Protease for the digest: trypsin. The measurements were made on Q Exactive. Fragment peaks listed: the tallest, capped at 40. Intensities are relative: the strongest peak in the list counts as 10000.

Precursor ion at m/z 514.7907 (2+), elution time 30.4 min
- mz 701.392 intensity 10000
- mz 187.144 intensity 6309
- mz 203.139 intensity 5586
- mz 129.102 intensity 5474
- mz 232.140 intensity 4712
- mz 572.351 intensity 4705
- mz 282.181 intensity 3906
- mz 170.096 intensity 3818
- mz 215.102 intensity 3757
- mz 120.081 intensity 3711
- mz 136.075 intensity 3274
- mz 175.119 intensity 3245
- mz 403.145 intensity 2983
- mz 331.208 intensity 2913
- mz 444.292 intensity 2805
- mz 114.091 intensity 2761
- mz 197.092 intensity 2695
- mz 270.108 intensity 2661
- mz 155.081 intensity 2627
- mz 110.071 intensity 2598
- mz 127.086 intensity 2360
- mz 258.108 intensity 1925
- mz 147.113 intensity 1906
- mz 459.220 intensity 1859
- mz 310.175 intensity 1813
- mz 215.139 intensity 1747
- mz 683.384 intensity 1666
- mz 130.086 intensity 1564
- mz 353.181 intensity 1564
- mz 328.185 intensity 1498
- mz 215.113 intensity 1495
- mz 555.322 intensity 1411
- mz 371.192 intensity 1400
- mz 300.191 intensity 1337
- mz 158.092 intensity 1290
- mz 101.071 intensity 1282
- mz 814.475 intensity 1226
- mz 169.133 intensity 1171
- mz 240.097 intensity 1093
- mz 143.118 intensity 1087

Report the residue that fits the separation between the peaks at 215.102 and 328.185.
The gap is 113.083, which matches leucine or isoleucine (L/I), residue mass 113.084.

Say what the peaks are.
y6 = 701.392, int. TI-CO = 187.144, y2 = 232.140, y5 = 572.351, b2 = 215.102, y1 = 175.119, y3 = 331.208, y4 = 444.292, b2-H2O = 197.092, int. EQ = 258.108, b3-H2O = 310.175, int. TI = 215.139, y6-H2O = 683.384, int. IEQ-H2O = 353.181, b3 = 328.185, y2-NH3 = 215.113, y5-NH3 = 555.322, int. IEQ = 371.192, a3 = 300.191, y1-NH3 = 158.092, immonium Q = 101.071, y7 = 814.475, int. EQ-H2O = 240.097

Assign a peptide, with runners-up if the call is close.
- [Acetyl]-ATIEQLVGR 0.99

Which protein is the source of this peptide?
Fatty acid binding protein 5 (FABP5, F6RGN2), residues 2 to 10.